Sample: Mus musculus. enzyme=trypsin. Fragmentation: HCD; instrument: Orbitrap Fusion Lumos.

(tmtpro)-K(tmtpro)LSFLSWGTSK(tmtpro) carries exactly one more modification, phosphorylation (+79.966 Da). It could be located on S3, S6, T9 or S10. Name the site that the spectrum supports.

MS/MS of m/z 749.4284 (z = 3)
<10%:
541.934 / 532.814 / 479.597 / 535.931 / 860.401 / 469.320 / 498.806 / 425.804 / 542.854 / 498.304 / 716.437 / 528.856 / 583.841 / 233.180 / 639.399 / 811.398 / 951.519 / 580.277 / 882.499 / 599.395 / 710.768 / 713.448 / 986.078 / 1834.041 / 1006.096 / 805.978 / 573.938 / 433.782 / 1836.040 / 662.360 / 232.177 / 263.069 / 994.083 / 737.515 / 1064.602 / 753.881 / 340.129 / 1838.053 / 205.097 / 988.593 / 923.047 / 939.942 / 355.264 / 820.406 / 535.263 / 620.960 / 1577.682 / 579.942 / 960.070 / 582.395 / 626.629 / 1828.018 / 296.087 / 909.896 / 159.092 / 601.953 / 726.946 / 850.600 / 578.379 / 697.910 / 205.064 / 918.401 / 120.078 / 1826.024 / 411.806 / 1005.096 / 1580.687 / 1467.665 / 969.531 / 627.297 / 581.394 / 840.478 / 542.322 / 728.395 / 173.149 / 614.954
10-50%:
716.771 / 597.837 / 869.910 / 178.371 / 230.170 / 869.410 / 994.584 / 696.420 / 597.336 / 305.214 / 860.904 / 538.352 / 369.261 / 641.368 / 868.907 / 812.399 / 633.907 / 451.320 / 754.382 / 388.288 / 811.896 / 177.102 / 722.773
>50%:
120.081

S6 accounts for b3^2 at 469.320, b4^2 at 542.854 and b5^2 at 599.395, which S3 cannot do. The modification must be on S6, not on T9, to fit y3 at 639.399, y4 at 696.420 and y5 at 882.499. The assignment to S6 agrees with y2 at 538.352, y3 at 639.399 and y4 at 696.420, while the assignment to S10 does not. The site is S6: (tmtpro)-K(tmtpro)LSFLS(ph)WGTSK(tmtpro).

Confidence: confident
Explained peaks: 120.081 [imm(F)], 716.771 [precursor-H3PO4^3], 696.420 [y4], 305.214 [intact tag], 538.352 [y2], 369.261 [b1^2], 633.907 [b6-H3PO4^2], 451.320 [y1], 469.320 [b3^2], 425.804 [b2^2], 542.854 [b4^2], 639.399 [y3], 951.519 [y6-H3PO4], 882.499 [y5], 599.395 [b5^2], 805.978 [b9-H3PO4^2], 737.515 [b1], 1064.602 [y7-H3PO4], 159.092 [imm(W)], 726.946 [b7-H3PO4^2], 850.600 [b2]